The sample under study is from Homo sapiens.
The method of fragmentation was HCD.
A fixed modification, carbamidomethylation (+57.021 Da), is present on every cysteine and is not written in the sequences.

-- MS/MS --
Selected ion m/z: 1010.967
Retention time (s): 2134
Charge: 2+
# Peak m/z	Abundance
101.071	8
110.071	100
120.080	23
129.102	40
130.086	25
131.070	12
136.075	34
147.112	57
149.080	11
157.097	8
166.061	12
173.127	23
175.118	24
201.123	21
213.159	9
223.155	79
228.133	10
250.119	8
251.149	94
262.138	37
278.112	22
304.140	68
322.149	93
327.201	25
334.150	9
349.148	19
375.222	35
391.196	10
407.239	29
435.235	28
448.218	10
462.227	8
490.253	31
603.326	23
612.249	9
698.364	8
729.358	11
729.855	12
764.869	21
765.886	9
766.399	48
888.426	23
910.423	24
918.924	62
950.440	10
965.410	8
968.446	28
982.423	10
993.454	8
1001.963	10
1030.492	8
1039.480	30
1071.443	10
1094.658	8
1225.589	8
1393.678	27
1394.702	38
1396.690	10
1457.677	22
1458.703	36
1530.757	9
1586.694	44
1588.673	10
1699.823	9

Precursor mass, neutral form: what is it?
The neutral mass is 2019.919 Da, from (m/z − 1.00728) × 2.

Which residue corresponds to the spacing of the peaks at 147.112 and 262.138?
Between the peaks lies a gap of 115.026, matching aspartate (D), for which the residue mass is 115.027.

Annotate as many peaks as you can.
y(1) at 147.112 | y(2) at 262.138 | y(3) at 375.222 | y(4) at 490.253 | y(5) at 603.326 | y(6) at 766.399 | y(8) at 968.446 | y(9) at 1039.480 | y(11) at 1225.589 | y(14) at 1586.694 | y(16) 2+ at 918.924 | b(3) at 322.149 | b(4) at 435.235 | b(9) at 982.423 | y(1)-H2O at 129.102 | y(1)-NH3 at 130.086 | y(8)-H2O at 950.440 | y(16)-NH3 2+ at 910.423 | b(3)-H2O at 304.140 | b(9)-NH3 at 965.410 | a(2) at 157.097 | a(4) at 407.239 | precursor-H2O 2+ at 1001.963 | int IS-CO at 173.127 | int IS at 201.123 | int HI-CO at 223.155 | int HI at 251.149 | imm H at 110.071 | imm Y at 136.075

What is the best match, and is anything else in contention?
SPHISNCSVASDYLDLDK
Confidence: 99%